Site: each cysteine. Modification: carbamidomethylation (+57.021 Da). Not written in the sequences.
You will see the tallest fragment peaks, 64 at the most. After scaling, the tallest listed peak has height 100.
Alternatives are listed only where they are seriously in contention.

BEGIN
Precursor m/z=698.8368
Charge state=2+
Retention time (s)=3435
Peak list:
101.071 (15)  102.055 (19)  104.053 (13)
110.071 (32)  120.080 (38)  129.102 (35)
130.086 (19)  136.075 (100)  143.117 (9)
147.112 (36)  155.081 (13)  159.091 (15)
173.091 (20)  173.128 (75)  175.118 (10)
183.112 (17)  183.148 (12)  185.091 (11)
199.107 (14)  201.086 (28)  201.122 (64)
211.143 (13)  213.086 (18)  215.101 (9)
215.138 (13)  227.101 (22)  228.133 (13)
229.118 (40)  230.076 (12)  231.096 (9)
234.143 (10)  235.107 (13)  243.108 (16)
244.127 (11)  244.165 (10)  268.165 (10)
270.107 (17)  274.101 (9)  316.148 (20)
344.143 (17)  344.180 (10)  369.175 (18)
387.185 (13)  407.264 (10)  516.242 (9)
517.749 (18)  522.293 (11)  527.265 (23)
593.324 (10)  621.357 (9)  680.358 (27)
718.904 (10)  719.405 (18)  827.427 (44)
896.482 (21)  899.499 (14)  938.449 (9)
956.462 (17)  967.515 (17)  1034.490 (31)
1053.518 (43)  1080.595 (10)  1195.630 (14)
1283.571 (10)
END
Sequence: LDDPEFSADFIK
Certainty: confident, 99%
Monoisotopic mass: 1395.6558 Da
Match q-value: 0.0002
Observed mass: 1395.659 Da
Stretches of unproven order: F10-I11
Peak assignments: immonium E = 102.055 | immonium F = 120.080 | y1-H2O = 129.102 | y1-NH3 = 130.086 | y1 = 147.112 | a2 = 201.122 | b2 = 229.118 | internal-SAD = 274.101 | a3 = 316.148 | b3 = 344.143 | y3 = 407.264 | y4 = 522.293 | y9^2 = 527.265 | y5 = 593.324 | y6 = 680.358 | y7 = 827.427 | y8-H2O = 938.449 | y8 = 956.462 | y9 = 1053.518 | y11 = 1283.571

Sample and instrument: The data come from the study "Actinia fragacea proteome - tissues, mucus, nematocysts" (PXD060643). Sample origin: Actinia fragacea. Conditions of this sample: extract: SDT buffer protein extract, trypsin digest. Enzymatic digestion was performed using trypsin. Instrument used: Q Exactive HF.